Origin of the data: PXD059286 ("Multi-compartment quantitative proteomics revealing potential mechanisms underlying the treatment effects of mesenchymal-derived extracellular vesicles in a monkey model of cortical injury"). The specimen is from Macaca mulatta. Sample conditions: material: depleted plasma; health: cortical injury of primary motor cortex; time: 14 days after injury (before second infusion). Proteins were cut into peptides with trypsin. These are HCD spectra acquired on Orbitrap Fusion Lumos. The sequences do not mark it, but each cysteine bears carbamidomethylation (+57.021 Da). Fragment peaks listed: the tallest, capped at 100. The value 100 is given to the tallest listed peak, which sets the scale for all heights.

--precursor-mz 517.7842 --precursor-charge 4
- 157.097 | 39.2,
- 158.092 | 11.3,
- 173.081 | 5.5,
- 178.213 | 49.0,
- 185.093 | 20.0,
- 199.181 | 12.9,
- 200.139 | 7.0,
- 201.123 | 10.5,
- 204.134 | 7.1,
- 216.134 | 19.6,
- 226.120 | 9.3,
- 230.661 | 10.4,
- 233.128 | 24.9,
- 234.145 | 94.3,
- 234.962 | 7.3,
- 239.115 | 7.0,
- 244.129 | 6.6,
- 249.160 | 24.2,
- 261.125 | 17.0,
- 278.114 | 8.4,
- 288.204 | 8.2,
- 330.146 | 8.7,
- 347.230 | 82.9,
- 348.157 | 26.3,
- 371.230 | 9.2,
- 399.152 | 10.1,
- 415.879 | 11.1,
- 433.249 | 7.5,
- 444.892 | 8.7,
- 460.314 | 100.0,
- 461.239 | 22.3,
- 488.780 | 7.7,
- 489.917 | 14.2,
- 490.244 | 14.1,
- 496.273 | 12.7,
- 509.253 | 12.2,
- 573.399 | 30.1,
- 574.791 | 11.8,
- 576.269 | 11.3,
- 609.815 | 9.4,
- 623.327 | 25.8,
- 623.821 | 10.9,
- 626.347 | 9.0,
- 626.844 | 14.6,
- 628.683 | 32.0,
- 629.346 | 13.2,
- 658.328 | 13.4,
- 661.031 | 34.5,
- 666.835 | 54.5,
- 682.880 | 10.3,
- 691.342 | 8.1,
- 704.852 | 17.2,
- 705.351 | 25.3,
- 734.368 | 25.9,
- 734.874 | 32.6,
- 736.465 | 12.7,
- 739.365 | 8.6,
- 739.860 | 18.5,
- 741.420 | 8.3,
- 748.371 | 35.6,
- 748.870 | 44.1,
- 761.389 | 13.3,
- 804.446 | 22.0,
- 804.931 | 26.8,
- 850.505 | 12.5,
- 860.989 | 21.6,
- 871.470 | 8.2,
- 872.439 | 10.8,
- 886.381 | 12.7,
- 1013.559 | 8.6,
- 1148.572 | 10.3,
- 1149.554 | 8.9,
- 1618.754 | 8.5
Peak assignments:
- y2 +SK, 234.145
- y3 +L, 347.230
- y4 +I, 460.314
- y4²⁺, 230.661
- y5 +L, 573.399
- y6 +Y, 736.465
- y7 +N, 850.505
- y8 +Y, 1013.559
- y10²⁺ +TH, 626.347
- y11²⁺ +I, 682.880
- y13²⁺ +DK, 804.446
- y14²⁺ +I, 860.989
- y15³⁺ +Y, 628.683
- y16³⁺ +P, 661.031
- b2 +SP, 185.093
- b3 +Y, 348.157
- b4 +I, 461.239
- b5 +D, 576.269
- b10²⁺, 609.815
- b11²⁺ +N, 666.835
- b11³⁺, 444.892
- b12²⁺ +Y, 748.371
- y2-H2O, 216.134
- b3-H2O, 330.146
- b11-NH3²⁺, 658.328
- b12-H2O²⁺, 739.365
- b12-NH3²⁺, 739.860
- a2, 157.097
- a4, 433.249
- internal LS, 201.123
- internal PY-CO, 233.128
- internal TH, 239.115
- internal DK, 244.129
- internal PY, 261.125
- internal YN, 278.114
- b12²⁺ iso1, 748.870
Sequence: SPYIDKITHYNYLILSK (prob. 99%)
Mods: none
Formula: C98H150N22O27
Theoretical neutral mass: 2067.1041 Da
Mass error: +1.7 ppm
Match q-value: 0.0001
Residues whose order the peaks leave open: T8-H9, S16-K17